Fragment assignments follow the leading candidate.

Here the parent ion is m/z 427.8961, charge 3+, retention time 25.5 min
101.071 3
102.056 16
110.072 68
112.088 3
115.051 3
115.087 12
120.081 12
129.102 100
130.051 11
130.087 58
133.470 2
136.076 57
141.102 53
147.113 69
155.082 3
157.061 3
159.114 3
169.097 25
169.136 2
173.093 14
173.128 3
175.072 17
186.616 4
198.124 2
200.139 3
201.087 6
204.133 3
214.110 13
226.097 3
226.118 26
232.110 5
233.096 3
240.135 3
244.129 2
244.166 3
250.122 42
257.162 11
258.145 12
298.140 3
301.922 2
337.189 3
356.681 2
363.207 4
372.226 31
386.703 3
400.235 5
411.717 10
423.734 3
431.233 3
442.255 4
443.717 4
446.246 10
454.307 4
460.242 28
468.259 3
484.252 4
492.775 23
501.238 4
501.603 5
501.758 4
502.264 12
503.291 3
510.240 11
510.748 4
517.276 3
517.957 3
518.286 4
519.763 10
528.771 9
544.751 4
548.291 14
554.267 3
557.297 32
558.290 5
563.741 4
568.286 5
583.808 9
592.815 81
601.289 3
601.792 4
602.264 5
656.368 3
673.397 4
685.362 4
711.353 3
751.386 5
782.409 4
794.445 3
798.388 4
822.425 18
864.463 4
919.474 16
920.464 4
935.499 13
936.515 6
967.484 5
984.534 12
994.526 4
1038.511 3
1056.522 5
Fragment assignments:
m/z 147.113: y1 +K
m/z 250.122: y2 +C
m/z 363.207: y3 +I
m/z 656.368: y5 +RH
m/z 442.255: y7++ +NL
m/z 984.534: y8 +T
m/z 492.775: y8++
m/z 557.297: y9++ +E
m/z 592.815: y10++ +A
m/z 169.097: b2 +PA
m/z 298.140: b3 +E
m/z 782.409: b7
m/z 919.474: b8 +H
m/z 460.242: b8++
m/z 568.286: b10++ +IC
m/z 129.102: y1-H2O
m/z 130.087: y1-NH3
m/z 232.110: y2-H2O
m/z 233.096: y2-NH3
m/z 548.291: y9-H2O++
m/z 583.808: y10-H2O++
m/z 141.102: a2
m/z 173.093: int AE-CO
m/z 201.087: int AE
m/z 102.056: E immonium
m/z 110.072: H immonium
m/z 112.088: R-NH3 immonium
Match: PAETNLRHICK (99%)
Elemental formula: C54H92N18O16S; Cleavages seen: 9 of 10; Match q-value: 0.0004

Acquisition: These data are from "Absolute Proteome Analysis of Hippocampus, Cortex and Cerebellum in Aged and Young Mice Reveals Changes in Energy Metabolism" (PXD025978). The specimen is from Mus musculus. Sample details: strain: C57BL/10J; extract: SDS lysate, MED FASP LysC and trypsin digest. Protease used: trypsin. The measurements used Q Exactive HF as the mass spectrometer and HCD for fragmentation.